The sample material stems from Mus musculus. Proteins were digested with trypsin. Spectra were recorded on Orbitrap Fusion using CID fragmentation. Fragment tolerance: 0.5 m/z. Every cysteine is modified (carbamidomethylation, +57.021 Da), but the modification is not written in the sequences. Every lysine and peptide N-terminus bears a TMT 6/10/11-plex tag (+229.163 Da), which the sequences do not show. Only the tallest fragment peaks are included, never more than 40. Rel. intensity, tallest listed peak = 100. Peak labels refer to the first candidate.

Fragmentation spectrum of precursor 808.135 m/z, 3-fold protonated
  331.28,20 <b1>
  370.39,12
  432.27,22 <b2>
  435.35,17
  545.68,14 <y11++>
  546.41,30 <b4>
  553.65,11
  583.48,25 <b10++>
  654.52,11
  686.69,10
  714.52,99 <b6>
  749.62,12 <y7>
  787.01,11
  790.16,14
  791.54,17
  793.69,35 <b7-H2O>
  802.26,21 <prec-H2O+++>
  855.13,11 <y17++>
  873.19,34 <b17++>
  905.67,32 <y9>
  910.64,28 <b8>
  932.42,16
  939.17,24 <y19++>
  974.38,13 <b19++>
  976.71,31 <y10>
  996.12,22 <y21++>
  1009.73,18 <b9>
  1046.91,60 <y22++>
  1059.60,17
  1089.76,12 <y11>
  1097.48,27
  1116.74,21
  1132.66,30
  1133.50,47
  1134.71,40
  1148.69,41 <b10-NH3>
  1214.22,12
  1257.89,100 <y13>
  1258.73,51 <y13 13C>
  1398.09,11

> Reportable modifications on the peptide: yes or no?
No, none.

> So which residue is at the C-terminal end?
Arginine, written R.

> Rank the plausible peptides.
{"TTGGPAPVVRPAIAGVATTTSLR": 0.99}

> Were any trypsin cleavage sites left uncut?
Zero missed sites.

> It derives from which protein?
Nascent polypeptide-associated complex subunit alpha, muscle-specific form (Naca, P70670), residues 540 to 562.

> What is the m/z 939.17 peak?
That peak, m/z 939.17, is y19++: the last 19 residues (PAPVVRPAIAGVATTTSLR), charge 2+.

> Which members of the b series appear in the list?
b1, b2, b4, b6, b8, b9, b10, b17 and b19.